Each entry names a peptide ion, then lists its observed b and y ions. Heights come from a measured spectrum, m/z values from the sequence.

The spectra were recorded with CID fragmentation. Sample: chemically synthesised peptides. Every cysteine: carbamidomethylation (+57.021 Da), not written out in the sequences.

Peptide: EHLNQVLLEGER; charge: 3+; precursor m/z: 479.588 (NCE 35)
175.119 ... 2 [y1]
245.616 ... 1 [y4^2+]
267.109 ... 1 [b2]
302.158 ... 20 [y5^2+]
304.162 ... 3 [y2]
311.651 ... 4 [b5^2+]
358.701 ... 14 [y6^2+]
361.183 ... 100 [y3]
361.185 ... 100 [b6^2+]
380.193 ... 1 [b3]
408.235 ... 7 [y7^2+]
417.727 ... 81 [b7^2+]
472.264 ... 2 [y8^2+]
474.269 ... 2 [b8^2+]
490.226 ... 54 [y4]
494.236 ... 1 [b4]
538.790 ... 75 [b9^2+]
567.301 ... 7 [b10^2+]
603.310 ... 67 [y5]
622.294 ... 17 [b5]
631.822 ... 3 [b11^2+]
654.357 ... 1 [y11^2+]
716.394 ... 45 [y6]
721.363 ... 22 [b6]
815.462 ... 2 [y7]
834.447 ... 17 [b7]
947.531 ... 2 [b8]

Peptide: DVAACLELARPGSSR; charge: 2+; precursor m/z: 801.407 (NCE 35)
262.151 ... 1 [y2]
286.140 ... 1 [b3]
349.183 ... 1 [y3]
357.177 ... 1 [b4]
406.204 ... 1 [y4]
422.243 ... 5 [y8^2+]
503.257 ... 20 [y5]
517.208 ... 1 [b5]
543.307 ... 2 [y10^2+]
550.282 ... 1 [b10^2+]
623.322 ... 3 [y11^2+]
627.319 ... 1 [b12^2+]
630.292 ... 2 [b6]
658.841 ... 3 [y12^2+]
659.358 ... 4 [y6]
694.359 ... 5 [y13^2+]
714.351 ... 2 [b14^2+]
730.395 ... 2 [y7]
743.893 ... 100 [y14^2+]
759.334 ... 3 [b7]
843.480 ... 4 [y8]
872.418 ... 1 [b8]
943.455 ... 1 [b9]
972.522 ... 1 [y9]
1085.606 ... 1 [y10]
1099.556 ... 16 [b10]
1196.609 ... 1 [b11]
1245.637 ... 1 [y11]
1253.631 ... 1 [b12]
1316.674 ... 1 [y12]
1340.663 ... 1 [b13]
1387.711 ... 1 [y13]
1427.695 ... 4 [b14]

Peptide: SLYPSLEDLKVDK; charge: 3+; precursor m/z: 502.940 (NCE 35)
147.113 ... 1 [y1]
181.108 ... 1 [y3^2+]
201.123 ... 7 [b2]
245.155 ... 1 [y4^2+]
262.140 ... 1 [y2]
301.697 ... 1 [y5^2+]
359.211 ... 1 [y6^2+]
361.208 ... 1 [y3]
364.187 ... 6 [b3]
423.732 ... 1 [y7^2+]
461.239 ... 1 [b4]
480.274 ... 1 [y8^2+]
489.303 ... 1 [y4]
523.790 ... 1 [y9^2+]
548.271 ... 1 [b5]
572.316 ... 31 [y10^2+]
602.387 ... 1 [y5]
623.340 ... 1 [b11^2+]
653.848 ... 100 [y11^2+]
661.356 ... 1 [b6]
680.853 ... 1 [b12^2+]
710.390 ... 1 [y12^2+]
717.414 ... 1 [y6]
790.398 ... 1 [b7]
846.457 ... 1 [y7]
905.425 ... 1 [b8]
959.541 ... 1 [y8]
1018.509 ... 1 [b9]
1046.573 ... 1 [y9]

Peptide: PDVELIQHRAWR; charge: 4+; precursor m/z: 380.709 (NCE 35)
175.119 ... 1 [y1]
181.103 ... 1 [y2^2+]
213.087 ... 5 [b2]
216.621 ... 1 [y3^2+]
242.470 ... 2 [y5^3+]
285.156 ... 4 [y6^3+]
294.672 ... 6 [y4^2+]
312.155 ... 5 [b3]
322.851 ... 12 [y7^3+]
361.198 ... 26 [y2]
363.533 ... 51 [b9^3+]
387.212 ... 1 [b10^3+]
403.560 ... 1 [y9^3+]
427.231 ... 100 [y6^2+]
432.235 ... 2 [y3]
436.583 ... 15 [y10^3+]
441.198 ... 18 [b4]
449.239 ... 1 [b11^3+]
466.745 ... 3 [b8^2+]
474.925 ... 19 [y11^3+]
483.773 ... 31 [y7^2+]
540.315 ... 15 [y8^2+]
554.282 ... 39 [b5]
580.315 ... 1 [b10^2+]
588.336 ... 1 [y4]
604.836 ... 17 [y9^2+]
654.370 ... 1 [y10^2+]
667.366 ... 3 [b6]
673.354 ... 1 [b11^2+]
725.395 ... 1 [y5]
795.425 ... 1 [b7]
853.454 ... 1 [y6]

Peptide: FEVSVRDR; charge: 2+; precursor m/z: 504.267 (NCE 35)
175.119 ... 42 [y1]
273.161 ... 3 [y4^2+]
277.118 ... 23 [b2]
290.146 ... 4 [y2]
316.677 ... 6 [y5^2+]
366.212 ... 84 [y6^2+]
376.187 ... 3 [b3]
417.211 ... 2 [b7^2+]
430.733 ... 8 [y7^2+]
446.247 ... 3 [y3]
463.219 ... 3 [b4]
545.315 ... 2 [y4]
562.287 ... 1 [b5]
632.347 ... 3 [y5]
718.388 ... 5 [b6]
731.416 ... 4 [y6]
833.415 ... 100 [b7]
860.458 ... 1 [y7]

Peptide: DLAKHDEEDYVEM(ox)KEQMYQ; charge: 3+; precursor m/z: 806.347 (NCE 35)
229.118 ... 1 [b2]
283.158 ... 1 [b5^2+]
300.155 ... 1 [b3]
310.140 ... 12 [y2]
405.193 ... 1 [b7^2+]
428.250 ... 1 [b4]
441.180 ... 2 [y3]
469.714 ... 2 [b8^2+]
487.210 ... 3 [y7^2+]
527.228 ... 6 [b9^2+]
551.731 ... 3 [y8^2+]
565.309 ... 1 [b5]
569.239 ... 2 [y4]
601.265 ... 4 [y9^2+]
608.759 ... 13 [b10^2+]
658.294 ... 27 [b11^2+]
680.336 ... 6 [b6]
698.281 ... 3 [y5]
722.815 ... 22 [b12^2+]
740.310 ... 5 [y11^2+]
796.333 ... 10 [b13^2+]
809.379 ... 1 [b7]
826.376 ... 4 [y6]
860.380 ... 7 [b14^2+]
869.353 ... 2 [y13^2+]
924.901 ... 10 [b15^2+]
938.421 ... 4 [b8]
973.412 ... 10 [y7]
988.931 ... 27 [b16^2+]
995.396 ... 3 [y15^2+]
1053.448 ... 8 [b9]
1054.451 ... 98 [b17^2+]
1059.443 ... 2 [y16^2+]
1094.962 ... 2 [y17^2+]
1102.454 ... 13 [y8]
1135.983 ... 100 [b18^2+]
1151.504 ... 4 [y18^2+]
1201.523 ... 4 [y9]
1216.512 ... 2 [b10]
1315.580 ... 3 [b11]
1364.586 ... 2 [y10]
1444.623 ... 1 [b12]
1479.613 ... 1 [y11]
1591.658 ... 1 [b13]
1608.656 ... 1 [y12]

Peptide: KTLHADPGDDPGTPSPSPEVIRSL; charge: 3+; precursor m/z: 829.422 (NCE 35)
333.682 ... 1 [b6^2+]
343.234 ... 1 [b3]
375.235 ... 6 [y3]
407.245 ... 6 [y7^2+]
410.719 ... 1 [b8^2+]
450.761 ... 1 [y8^2+]
468.233 ... 1 [b9^2+]
480.293 ... 4 [b4]
488.319 ... 11 [y4]
499.287 ... 27 [y9^2+]
525.746 ... 7 [b10^2+]
542.803 ... 2 [y10^2+]
551.330 ... 6 [b5]
587.388 ... 9 [y5]
591.330 ... 100 [y11^2+]
602.783 ... 3 [b12^2+]
641.854 ... 5 [y12^2+]
653.307 ... 50 [b13^2+]
666.357 ... 45 [b6]
670.364 ... 1 [y13^2+]
701.833 ... 2 [b14^2+]
716.430 ... 7 [y6]
718.891 ... 87 [y14^2+]
745.350 ... 26 [b15^2+]
763.410 ... 2 [b7]
776.404 ... 10 [y15^2+]
813.483 ... 22 [y7]
820.431 ... 12 [b8]
833.918 ... 1 [y16^2+]
837.392 ... 1 [b17^2+]
885.918 ... 1 [b18^2+]
900.515 ... 3 [y8]
910.955 ... 51 [y18^2+]
935.458 ... 13 [b9]
950.440 ... 4 [b19^2+]
968.468 ... 5 [y19^2+]
997.568 ... 34 [y9]
999.974 ... 11 [b20^2+]
1003.987 ... 1 [y20^2+]
1050.485 ... 56 [b10]
1056.516 ... 7 [b21^2+]
1084.600 ... 9 [y10]
1134.566 ... 1 [b22^2+]
1147.538 ... 1 [b11]
1178.082 ... 1 [b23^2+]
1179.582 ... 4 [y23^2+]
1181.652 ... 59 [y11]
1204.559 ... 3 [b12]
1282.700 ... 1 [y12]
1305.607 ... 41 [b13]
1436.774 ... 3 [y14]
1489.692 ... 2 [b15]
1666.828 ... 1 [y16]
1673.777 ... 1 [b17]

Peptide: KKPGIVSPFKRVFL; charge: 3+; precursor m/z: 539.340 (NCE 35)
206.139 ... 1 [b4^2+]
257.197 ... 4 [b2]
279.170 ... 1 [y2]
312.216 ... 1 [b6^2+]
331.721 ... 1 [y5^2+]
354.250 ... 1 [b3]
355.732 ... 1 [b7^2+]
378.239 ... 1 [y3]
404.258 ... 1 [b8^2+]
405.255 ... 1 [y6^2+]
411.271 ... 1 [b4]
453.782 ... 7 [y7^2+]
497.298 ... 10 [y8^2+]
524.355 ... 1 [b5]
534.340 ... 1 [y4]
541.840 ... 1 [b10^2+]
546.832 ... 1 [y9^2+]
603.374 ... 1 [y10^2+]
623.424 ... 2 [b6]
631.885 ... 2 [y11^2+]
662.435 ... 1 [y5]
669.424 ... 1 [b12^2+]
680.411 ... 100 [y12^2+]
710.456 ... 2 [b7]
742.959 ... 1 [b13^2+]
744.458 ... 62 [y13^2+]
807.509 ... 1 [b8]
809.503 ... 1 [y6]
906.556 ... 4 [y7]
954.577 ... 1 [b9]
993.588 ... 2 [y8]
1082.672 ... 1 [b10]
1092.656 ... 1 [y9]
1205.740 ... 1 [y10]
1262.762 ... 1 [y11]
1359.815 ... 1 [y12]

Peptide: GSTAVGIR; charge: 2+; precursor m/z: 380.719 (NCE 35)
145.061 ... 1 [b2]
175.119 ... 37 [y1]
246.108 ... 9 [b3]
258.169 ... 2 [y5^2+]
288.203 ... 8 [y2]
317.146 ... 1 [b4]
345.224 ... 4 [y3]
352.208 ... 14 [y7^2+]
416.214 ... 1 [b5]
444.293 ... 1 [y4]
473.235 ... 5 [b6]
515.330 ... 56 [y5]
586.320 ... 100 [b7]
616.378 ... 1 [y6]
703.410 ... 1 [y7]